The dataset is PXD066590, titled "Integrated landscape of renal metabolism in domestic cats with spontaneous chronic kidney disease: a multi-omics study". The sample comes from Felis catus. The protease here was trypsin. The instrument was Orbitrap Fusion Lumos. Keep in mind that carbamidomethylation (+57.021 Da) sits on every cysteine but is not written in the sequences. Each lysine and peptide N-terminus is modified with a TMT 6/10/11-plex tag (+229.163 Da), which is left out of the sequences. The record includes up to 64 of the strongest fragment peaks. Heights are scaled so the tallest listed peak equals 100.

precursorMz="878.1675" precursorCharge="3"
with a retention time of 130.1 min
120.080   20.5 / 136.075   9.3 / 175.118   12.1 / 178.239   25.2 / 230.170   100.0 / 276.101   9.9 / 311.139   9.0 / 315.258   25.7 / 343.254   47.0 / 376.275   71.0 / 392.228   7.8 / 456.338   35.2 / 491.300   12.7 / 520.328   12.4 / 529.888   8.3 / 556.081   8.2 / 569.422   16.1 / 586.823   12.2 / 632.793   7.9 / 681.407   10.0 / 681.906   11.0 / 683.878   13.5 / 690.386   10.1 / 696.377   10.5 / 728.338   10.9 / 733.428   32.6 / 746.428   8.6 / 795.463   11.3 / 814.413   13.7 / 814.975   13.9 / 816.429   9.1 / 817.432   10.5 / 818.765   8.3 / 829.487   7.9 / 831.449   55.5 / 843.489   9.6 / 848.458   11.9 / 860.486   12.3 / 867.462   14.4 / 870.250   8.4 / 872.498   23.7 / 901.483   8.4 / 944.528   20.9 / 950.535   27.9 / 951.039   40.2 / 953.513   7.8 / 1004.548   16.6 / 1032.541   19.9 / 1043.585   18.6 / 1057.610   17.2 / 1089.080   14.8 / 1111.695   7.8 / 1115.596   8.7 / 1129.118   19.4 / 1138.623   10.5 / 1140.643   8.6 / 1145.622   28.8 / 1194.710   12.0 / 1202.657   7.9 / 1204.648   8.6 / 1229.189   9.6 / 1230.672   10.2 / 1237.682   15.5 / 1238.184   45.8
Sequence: ILLSEEEVEKGVDIEDK
Conf.: 0.99
Theoretical neutral mass: 2631.4827 Da
Precursor mass error: -0.8 ppm
Intensity explained: 54%
Bond coverage: 11 of 16
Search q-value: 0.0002
Protein's organism: Felis catus
Neutral mass: 2631.481 Da
Order taken from the database: S4-E7, V8-E9, I14-E15
Explained peaks: 230.170 (cleaved tag), 315.258 (a1), 343.254 (b1), 376.275 (y1), 456.338 (b2), 491.300 (y2), 569.422 (b3), 681.407 (y8²⁺), 681.906 (y8²⁺ 13C), 733.428 (y4), 795.463 (y10²⁺), 814.975 (b10²⁺), 843.489 (b11²⁺), 848.458 (y5), 872.498 (parent-NH3³⁺), 950.535 (b13²⁺), 951.039 (b13²⁺ 13C), 1004.548 (y7), 1032.541 (y14²⁺), 1043.585 (b7), 1089.080 (y15²⁺), 1129.118 (b16²⁺), 1145.622 (y16²⁺)